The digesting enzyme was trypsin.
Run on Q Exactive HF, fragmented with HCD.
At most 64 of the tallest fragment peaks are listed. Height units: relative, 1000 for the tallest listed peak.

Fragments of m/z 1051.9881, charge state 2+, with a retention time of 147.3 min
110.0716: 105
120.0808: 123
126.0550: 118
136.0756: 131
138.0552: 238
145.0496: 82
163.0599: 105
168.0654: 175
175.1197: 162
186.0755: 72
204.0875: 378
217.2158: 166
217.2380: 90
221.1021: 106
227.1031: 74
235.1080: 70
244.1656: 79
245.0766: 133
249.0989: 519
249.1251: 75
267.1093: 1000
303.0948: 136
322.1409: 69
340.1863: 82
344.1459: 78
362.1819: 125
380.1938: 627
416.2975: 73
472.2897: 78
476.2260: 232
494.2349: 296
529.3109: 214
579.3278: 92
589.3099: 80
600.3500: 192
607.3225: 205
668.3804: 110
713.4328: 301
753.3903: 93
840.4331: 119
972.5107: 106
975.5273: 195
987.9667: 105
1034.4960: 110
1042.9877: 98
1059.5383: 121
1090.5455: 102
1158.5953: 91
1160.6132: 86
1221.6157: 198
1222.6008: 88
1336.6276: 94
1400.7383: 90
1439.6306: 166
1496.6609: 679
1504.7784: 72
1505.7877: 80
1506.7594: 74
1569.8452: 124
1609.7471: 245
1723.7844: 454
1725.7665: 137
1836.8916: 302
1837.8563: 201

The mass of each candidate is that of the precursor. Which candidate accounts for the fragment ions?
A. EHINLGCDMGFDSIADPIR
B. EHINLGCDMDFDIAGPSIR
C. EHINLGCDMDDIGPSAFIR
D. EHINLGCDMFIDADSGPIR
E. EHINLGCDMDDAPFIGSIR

B: EHINLGCDMDFDIAGPSIR.

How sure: confident
Labelled peaks: imm. H 110.0716 | imm. F 120.0808 | y1 175.1197 | b2-H2O 249.0989 | b2 267.1093 | b3-H2O 362.1819 | b3 380.1938 | y4 472.2897 | b4-H2O 476.2260 | b4 494.2349 | y5 529.3109 | a5 579.3278 | b5-H2O 589.3099 | y6 600.3500 | b5 607.3225 | y7 713.4328 | y9 975.5273 | prec-H2O(2+) 1042.9877 | y10 1090.5455 | y12 1336.6276 | y13 1439.6306 | y14 1496.6609 | y15 1609.7471 | y16 1723.7844 | y17 1836.8916